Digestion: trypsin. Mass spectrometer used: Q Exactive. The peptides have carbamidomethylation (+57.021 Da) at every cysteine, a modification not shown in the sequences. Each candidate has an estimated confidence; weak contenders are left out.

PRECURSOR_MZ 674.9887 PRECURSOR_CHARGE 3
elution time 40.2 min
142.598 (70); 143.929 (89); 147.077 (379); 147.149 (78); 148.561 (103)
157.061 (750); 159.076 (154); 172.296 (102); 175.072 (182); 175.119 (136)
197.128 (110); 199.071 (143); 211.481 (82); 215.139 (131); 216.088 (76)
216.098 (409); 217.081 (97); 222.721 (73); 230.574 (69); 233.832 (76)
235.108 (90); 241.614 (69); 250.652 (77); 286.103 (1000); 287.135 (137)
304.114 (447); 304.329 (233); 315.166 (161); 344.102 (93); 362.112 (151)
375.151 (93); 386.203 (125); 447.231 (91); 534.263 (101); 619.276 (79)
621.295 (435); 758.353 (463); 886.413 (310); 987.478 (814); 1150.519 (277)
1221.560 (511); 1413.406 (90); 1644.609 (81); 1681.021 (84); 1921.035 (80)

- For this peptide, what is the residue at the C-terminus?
  It is arginine (R).

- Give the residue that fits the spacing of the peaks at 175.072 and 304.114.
  The residue mass of glutamate (E) is 129.043, which matches the gap of 129.042.

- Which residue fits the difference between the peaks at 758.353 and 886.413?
  The spacing of 128.060 matches glutamine (Q), whose residue mass is 128.059.

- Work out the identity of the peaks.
  a2 = 147.077, b2-H2O = 157.061, int AS = 159.076, b2 = 175.072, y1 = 175.119, int SE-H2O = 199.071, int SQ = 216.098, int SE = 217.081, int AY = 235.108, b3-H2O = 286.103, int ASQ = 287.135, b3 = 304.114, int SQV = 315.166, int ASQV = 386.203, y4 = 447.231, y5 = 534.263, y6 = 621.295, y7 = 758.353, y8 = 886.413, y10 = 1150.519, y11 = 1221.560

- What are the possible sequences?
  SSEIASQVAYTQHSSGQSR
Confidence: 0.99
Close rivals: none

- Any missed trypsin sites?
  The peptide contains none.